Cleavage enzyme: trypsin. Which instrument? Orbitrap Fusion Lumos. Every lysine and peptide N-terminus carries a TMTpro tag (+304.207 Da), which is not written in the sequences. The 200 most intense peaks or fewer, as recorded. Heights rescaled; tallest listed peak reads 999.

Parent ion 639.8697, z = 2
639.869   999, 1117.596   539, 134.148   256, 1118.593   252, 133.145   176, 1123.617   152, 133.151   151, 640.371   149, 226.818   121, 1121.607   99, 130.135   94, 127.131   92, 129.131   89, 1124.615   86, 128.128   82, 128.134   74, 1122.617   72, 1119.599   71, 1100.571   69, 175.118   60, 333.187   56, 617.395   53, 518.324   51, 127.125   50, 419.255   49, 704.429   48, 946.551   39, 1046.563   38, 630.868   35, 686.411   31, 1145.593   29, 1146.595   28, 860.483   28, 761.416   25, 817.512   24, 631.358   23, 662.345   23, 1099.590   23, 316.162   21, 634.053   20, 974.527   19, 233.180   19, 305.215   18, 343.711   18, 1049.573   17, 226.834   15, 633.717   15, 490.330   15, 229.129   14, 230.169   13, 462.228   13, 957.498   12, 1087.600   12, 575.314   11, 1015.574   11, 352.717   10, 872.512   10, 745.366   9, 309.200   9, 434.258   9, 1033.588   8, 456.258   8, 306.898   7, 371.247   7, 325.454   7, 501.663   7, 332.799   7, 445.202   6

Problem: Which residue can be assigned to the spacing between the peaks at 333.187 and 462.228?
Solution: Here the gap is 129.041, a match for glutamate (E) with its residue mass of 129.043.

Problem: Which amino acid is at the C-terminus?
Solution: That is arginine (R).

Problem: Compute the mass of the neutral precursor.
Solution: The expression (m/z − 1.00728) × 2 evaluates to 1277.725 Da.

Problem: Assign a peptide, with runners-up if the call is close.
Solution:
1) NVVSLESAR: 0.99

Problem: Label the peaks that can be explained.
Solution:
127.125  reporter ion
127.131  reporter ion
128.128  reporter ion
128.134  reporter ion
129.131  reporter ion
130.135  reporter ion
133.145  reporter ion
133.151  reporter ion
134.148  reporter ion
175.118  y1+
229.129  y2-NH3+
305.215  cleaved tag
316.162  y3-NH3+
333.187  y3+
419.255  b1+
445.202  y4-NH3+
462.228  y4+
490.330  a2+
518.324  b2+
575.314  y5+
617.395  b3+
630.868  prec-H2O++
631.358  prec-NH3++
639.869  prec++
640.371  prec++ isotope
662.345  y6+
686.411  b4-H2O+
704.429  b4+
761.416  y7+
817.512  b5+
860.483  y8+
946.551  b6+
1015.574  b7-H2O+
1033.588  b7+
1087.600  b8-NH3+

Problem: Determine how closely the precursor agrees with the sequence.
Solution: Against the calculated m/z of 639.8705, the error is -1.2 ppm.

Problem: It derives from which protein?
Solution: Uncharacterized protein (Bd1970, Q6MLN7), residues 45 to 53.